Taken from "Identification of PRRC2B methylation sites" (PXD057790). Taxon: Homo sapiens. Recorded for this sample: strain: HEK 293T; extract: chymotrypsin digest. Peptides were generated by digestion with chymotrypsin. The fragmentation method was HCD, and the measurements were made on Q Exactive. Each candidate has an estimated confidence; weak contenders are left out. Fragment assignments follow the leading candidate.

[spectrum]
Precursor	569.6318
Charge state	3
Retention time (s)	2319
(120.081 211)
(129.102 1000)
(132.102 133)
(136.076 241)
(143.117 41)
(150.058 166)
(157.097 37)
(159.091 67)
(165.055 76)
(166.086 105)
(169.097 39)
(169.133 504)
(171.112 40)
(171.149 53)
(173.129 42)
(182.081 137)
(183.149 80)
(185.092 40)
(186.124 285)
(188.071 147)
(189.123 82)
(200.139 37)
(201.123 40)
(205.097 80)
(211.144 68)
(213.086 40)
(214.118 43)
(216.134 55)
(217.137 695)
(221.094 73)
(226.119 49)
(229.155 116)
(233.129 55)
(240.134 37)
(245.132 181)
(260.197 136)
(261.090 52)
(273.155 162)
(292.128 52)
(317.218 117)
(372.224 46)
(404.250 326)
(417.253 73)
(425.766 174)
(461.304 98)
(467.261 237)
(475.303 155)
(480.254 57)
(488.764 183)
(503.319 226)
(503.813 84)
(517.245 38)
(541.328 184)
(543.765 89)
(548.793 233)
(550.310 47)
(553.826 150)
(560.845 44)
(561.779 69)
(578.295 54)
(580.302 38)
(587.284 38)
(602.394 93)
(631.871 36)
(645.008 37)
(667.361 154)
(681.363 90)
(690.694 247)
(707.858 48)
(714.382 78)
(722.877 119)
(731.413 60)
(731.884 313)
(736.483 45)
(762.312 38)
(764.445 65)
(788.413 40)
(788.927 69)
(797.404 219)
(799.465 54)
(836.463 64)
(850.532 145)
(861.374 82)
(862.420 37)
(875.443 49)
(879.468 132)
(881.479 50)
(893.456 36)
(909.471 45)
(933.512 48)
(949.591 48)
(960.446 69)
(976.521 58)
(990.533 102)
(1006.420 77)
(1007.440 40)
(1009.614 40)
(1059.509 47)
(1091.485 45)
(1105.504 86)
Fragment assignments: {"132.10": "y1+ +L", "260.20": "y2+ +K", "317.22": "y3+ +G", "404.25": "y4+ +S", "503.32": "y5+ +V", "602.39": "y6+ +V", "933.51": "y9+ +CEV", "467.26": "y9++", "990.53": "y10+ +G", "667.36": "y14++", "731.88": "y15++ +E", "797.40": "y16++ +M", "245.13": "b2+ +IM", "1105.50": "b11+", "722.88": "y15-H2O++", "217.14": "a2+", "273.16": "int. SGK", "372.22": "int. VSGK"}
Peptide matches:
- IMESGAKGCEVVVSGKL, 99%
Elemental formula: C72H127N19O24S2 | Theoretical neutral mass: 1705.8743 Da | Mass error: -0.4 ppm | Matched intensity: 30% | Cleavages seen: 11 of 16 | Taxon: Homo sapiens | Order taken from the database: S4-K7, C9-V11